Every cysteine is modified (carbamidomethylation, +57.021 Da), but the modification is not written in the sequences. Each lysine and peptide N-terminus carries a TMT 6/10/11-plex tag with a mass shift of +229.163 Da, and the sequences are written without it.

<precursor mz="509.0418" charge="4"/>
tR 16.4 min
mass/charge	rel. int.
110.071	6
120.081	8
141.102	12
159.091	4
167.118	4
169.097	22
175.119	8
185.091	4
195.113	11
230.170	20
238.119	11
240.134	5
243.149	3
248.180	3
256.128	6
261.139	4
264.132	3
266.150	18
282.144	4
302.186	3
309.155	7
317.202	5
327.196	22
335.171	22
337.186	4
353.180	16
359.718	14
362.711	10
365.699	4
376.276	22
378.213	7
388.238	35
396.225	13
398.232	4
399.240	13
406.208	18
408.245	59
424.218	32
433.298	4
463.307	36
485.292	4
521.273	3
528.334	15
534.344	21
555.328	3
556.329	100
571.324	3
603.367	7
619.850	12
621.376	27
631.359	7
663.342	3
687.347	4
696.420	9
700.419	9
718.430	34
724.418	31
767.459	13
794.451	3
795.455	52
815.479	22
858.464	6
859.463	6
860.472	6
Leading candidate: SAPAPAAPPASAPPSASK
Chance of being right: 0.99
Molecular formula: C85[13C]8H151N21[15N]2O27; Calculated mass: 2032.1359 Da; Precursor error: +1.1 ppm; Matched intensity: 80%; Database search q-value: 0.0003; From protein: Eukaryotic translation initiation factor 3 subunit A (EIF3A, A0A8V0XE72); Location: 1338-1355; Organism: Gallus gallus; Measured neutral mass: 2032.138 Da
Annotated peaks: 376.276 (y1), 463.307 (y2), 534.344 (y3), 621.376 (y4), 718.430 (y5), 359.718 (y5(2+)), 815.479 (y6), 408.245 (y6(2+)), 571.324 (y10(2+)), 619.850 (y11(2+)), 317.202 (b1), 388.238 (b2), 485.292 (b3), 556.329 (b4), 724.418 (b6), 795.455 (b7), 603.367 (y4-H2O), 302.186 (y4-H2O(2+)), 700.419 (y5-H2O), 399.240 (y6-H2O(2+)), 528.334 (a4), 696.420 (a6), 767.459 (a7), 141.102 (AP-CO internal), 167.118 (PP-CO internal), 169.097 (AP internal), 185.091 (PS internal), 195.113 (PP internal), 238.119 (PAS-H2O internal), 240.134 (APA internal), 256.128 (PAS internal), 264.132 (PPS-H2O internal), 266.150 (PAP internal), 282.144 (PPS internal), 337.186 (APAP internal), 353.180 (PPAS internal), 424.218 (PPASA internal), 521.273 (PPASAP internal), 230.170 (intact tag)

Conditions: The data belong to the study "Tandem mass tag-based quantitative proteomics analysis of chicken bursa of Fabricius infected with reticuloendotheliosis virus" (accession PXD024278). The origin of the sample is Gallus gallus. The sample: strain: specific-pathogen-free chicken; material: bursa of Fabricius; fraction: 5. Digested with trypsin. Mass spectrometer Q Exactive Plus, fragmentation HCD.